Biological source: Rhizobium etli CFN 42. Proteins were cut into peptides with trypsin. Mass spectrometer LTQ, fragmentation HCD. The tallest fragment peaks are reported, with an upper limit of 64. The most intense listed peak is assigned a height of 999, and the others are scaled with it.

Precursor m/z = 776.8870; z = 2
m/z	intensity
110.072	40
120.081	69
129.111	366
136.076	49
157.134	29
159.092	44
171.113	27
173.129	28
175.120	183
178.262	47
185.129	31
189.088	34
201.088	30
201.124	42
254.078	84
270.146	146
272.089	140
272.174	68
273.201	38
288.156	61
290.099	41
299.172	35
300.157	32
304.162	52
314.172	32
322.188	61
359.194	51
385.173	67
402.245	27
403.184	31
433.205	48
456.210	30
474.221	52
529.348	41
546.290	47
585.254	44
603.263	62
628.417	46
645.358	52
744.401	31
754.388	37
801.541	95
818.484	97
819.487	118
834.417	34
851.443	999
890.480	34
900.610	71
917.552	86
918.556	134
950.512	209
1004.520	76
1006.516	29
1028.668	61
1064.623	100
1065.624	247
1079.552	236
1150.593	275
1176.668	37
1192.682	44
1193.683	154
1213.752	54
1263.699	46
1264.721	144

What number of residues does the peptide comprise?
Length: 14 residues.

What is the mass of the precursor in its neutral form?
With 1.00728 as the proton mass, (m/z − 1.00728) × 2 = 1551.759 Da.

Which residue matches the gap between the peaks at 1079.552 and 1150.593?
The separation is 71.041, consistent with alanine (A) at residue mass 71.037.

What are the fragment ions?
F immonium = 120.081, internal LA-CO = 157.134, internal SL-CO = 173.129, y1 = 175.120, internal LA = 185.129, internal AE = 201.088, internal SL = 201.124, internal SSL-H2O = 270.146, b3-H2O = 272.089, internal SSL = 288.156, b3 = 290.099, internal AEV = 300.157, internal LAE = 314.172, y2 = 322.188, internal SSLA = 359.194, b4-H2O = 385.173, b4 = 403.184, b5-H2O = 456.210, b5 = 474.221, b6-H2O = 585.254, b6 = 603.263, y6 = 754.388, y7-NH3 = 834.417, y7 = 851.443, y8 = 950.512, y9 = 1079.552, y10 = 1150.593

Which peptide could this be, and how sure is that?
DSSLAEVPGFVEFR
Match probability: 0.99
Lower-ranked matches: none in contention

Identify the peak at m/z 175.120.
The peak at m/z 175.120 comes from y1, that is, the last residue (R), charge 1+.

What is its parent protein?
Hypothetical conserved protein (RHE_CH03262, Q2K560), residues 26 to 39.

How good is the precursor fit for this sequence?
theoretical_mz=776.8857; error=+1.6 ppm.